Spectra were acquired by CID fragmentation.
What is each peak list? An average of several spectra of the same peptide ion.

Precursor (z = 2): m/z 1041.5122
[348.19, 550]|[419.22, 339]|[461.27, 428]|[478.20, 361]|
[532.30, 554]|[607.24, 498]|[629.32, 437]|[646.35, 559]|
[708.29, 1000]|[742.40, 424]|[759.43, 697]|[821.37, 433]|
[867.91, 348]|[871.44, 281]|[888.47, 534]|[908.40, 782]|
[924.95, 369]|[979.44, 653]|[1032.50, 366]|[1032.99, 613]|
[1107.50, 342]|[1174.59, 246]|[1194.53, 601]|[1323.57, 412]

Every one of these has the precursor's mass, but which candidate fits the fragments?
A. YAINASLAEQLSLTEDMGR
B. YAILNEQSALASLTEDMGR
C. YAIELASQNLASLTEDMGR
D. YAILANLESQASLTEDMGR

D fits best. The counts of b and y ions that match are 8 for A, 10 for B, 9 for C and 17 for D.

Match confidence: 99%
Explained peaks:
- 348.19: b3
- 461.27: b4
- 478.20: y4
- 532.30: b5
- 607.24: y5
- 629.32: b6-NH3
- 646.35: b6
- 708.29: y6
- 742.40: b7-NH3
- 759.43: b7
- 821.37: y7
- 867.91: y16²⁺
- 871.44: b8-NH3
- 888.47: b8
- 908.40: y8
- 979.44: y9
- 1032.50: p-H2O²⁺
- 1032.99: p-NH3²⁺
- 1107.50: y10
- 1174.59: b11
- 1194.53: y11
- 1323.57: y12